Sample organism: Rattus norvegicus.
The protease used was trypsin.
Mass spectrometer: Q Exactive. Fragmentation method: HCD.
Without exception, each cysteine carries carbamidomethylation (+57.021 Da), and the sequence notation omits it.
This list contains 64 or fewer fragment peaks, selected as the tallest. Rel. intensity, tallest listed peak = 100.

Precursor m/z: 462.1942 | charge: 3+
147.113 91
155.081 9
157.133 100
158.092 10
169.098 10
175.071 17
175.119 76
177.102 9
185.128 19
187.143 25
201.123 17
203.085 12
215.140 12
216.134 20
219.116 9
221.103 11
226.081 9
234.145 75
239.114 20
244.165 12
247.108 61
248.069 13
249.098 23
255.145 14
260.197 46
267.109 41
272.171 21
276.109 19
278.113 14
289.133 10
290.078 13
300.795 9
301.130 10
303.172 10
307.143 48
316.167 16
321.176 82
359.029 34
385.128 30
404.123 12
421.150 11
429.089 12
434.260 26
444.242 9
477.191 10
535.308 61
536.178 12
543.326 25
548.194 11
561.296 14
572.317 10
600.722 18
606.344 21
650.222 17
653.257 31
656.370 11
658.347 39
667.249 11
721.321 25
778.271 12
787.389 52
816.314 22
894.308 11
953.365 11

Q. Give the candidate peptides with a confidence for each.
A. {"AISCHYGSSDCK": "98%"}

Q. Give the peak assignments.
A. y1 +K = 147.113 | y2 +C = 307.143 | y6 = 653.257 | y7 +Y = 816.314 | y8 +H = 953.365 | y8 2+ = 477.191 | y10 2+ +SC = 600.722 | b2 +AI = 185.128 | y2-H2O = 289.133 | a2 = 157.133 | a3 = 244.165 | internal-SCH = 385.128 | internal-SCHY = 548.194

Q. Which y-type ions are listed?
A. y1, y2, y6, y7, y8 and y10.